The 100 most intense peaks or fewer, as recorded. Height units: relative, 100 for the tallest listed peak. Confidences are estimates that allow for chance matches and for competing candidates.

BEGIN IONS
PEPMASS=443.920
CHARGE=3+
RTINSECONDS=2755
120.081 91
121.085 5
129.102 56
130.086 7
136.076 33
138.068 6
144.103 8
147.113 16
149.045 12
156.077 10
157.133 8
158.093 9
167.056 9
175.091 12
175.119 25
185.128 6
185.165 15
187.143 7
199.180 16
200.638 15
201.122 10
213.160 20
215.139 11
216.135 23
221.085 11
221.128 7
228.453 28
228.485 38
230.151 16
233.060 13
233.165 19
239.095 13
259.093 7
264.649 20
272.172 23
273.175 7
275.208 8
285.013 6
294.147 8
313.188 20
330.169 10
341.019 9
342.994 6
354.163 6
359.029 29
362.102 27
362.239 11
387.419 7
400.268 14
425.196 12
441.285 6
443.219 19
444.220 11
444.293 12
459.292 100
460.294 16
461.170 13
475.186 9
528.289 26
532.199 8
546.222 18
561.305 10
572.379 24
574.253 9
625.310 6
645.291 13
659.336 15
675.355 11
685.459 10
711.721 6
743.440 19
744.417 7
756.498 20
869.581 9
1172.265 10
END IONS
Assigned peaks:
ion	m/z
y1	147.113
y2	275.208
y3	362.239
y4	459.292
y4++	230.151
y5	572.379
y6	685.459
y7	756.498
y8	869.581
b4	461.170
b5	574.253
b6	645.291
y1-H2O	129.102
y1-NH3	130.086
y4-H2O	441.285
a2	175.091
internal PSK	313.188
internal CEE	362.102
internal CEEI	475.186
y4 13C	460.294
Shortlist:
* VCEEIAIIPSKK (99%)
Mods: none
Calculated monoisotopic mass: 1328.7374 Da
Share of listed intensity explained: 33%
Bond coverage: 8 of 11
Protein's organism: Homo sapiens
Observed mass: 1328.738 Da
Residues the ladder does not order: V1-E4

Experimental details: Species of origin: Homo sapiens. Sample details: strain: HEK-293T; material: nuclear extract; extract: mNeonGreen-Trap immunoprecipitation. The proteins had been digested by trypsin. Peptides were fragmented with HCD and the spectra were recorded on Orbitrap Exploris 480.